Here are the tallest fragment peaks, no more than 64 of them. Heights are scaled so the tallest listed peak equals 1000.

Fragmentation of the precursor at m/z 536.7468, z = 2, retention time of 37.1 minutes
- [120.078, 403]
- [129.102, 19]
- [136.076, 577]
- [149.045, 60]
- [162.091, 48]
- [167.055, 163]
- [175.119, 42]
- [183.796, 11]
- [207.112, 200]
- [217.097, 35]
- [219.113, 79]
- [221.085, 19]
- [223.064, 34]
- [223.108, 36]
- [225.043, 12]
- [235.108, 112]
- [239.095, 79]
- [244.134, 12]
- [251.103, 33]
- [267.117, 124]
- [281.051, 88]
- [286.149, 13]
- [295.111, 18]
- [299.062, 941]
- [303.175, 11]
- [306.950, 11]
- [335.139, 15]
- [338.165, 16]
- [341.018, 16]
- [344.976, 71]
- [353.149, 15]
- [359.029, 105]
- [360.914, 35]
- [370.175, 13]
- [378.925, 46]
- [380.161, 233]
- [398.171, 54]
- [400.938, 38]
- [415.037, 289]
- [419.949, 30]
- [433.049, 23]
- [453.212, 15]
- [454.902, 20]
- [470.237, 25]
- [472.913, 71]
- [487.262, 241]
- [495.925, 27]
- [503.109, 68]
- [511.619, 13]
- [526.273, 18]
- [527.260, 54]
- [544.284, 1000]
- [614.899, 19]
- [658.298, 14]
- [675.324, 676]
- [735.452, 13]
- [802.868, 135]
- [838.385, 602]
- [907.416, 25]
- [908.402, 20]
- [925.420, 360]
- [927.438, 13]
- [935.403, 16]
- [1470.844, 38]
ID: FSYMGPSQR
Confidence in the match: 99%
Mods: none
Precursor mass error: -1.6 ppm
Matched intensity: 65%
Bonds covered: 7 of 8
Protein: Transcription factor SOX-10 (SOX10, P56693)
Organism: Homo sapiens
Measured neutral mass: 1071.479 Da
Matched peaks:
175.119 → y1
303.175 → y2
487.262 → y4
244.134 → y4++
544.284 → y5
675.324 → y6
338.165 → y6++
838.385 → y7
925.420 → y8
235.108 → b2
398.171 → b3
286.149 → y2-NH3
470.237 → y4-NH3
526.273 → y5-H2O
527.260 → y5-NH3
658.298 → y6-NH3
907.416 → y8-H2O
217.097 → b2-H2O
380.161 → b3-H2O
207.112 → a2
370.175 → a3
223.108 → int(SY-CO)
251.103 → int(SY)
267.117 → int(YM-CO)
295.111 → int(YM)
120.078 → imm F
136.076 → imm Y

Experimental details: The sample was prepared from Homo sapiens. Prep note: protease digestion skipped.